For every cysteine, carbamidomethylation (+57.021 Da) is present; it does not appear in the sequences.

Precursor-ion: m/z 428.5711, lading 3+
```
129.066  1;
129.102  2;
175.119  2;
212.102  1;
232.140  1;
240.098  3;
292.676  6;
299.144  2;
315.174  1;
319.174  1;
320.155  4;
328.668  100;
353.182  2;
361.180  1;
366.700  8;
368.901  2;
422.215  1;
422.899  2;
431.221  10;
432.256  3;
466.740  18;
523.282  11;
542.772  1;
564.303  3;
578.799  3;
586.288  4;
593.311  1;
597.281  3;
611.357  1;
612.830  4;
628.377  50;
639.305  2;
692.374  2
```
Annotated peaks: 175.119 y1+; 232.140 y2+; 319.174 y3+; 432.256 y4+; 628.377 y6+; 564.303 y10++; 328.668 b5++; 611.357 y6-NH3+; 639.305 b5-NH3+; 320.155 b5-NH3++; 422.899 prec-NH3+++; 597.281 int PRMDP
Candidate peptides:
  RPRMDPVLSGR 0.99
Theoretical neutral mass: 1282.6928 Da
Precursor error: -1.1 ppm
Residues the ladder does not order: P2-D5, P6-V7

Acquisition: Sample conditions: run type: standard. Peptides were fragmented with HCD. Origin: chemical peptide synthesis.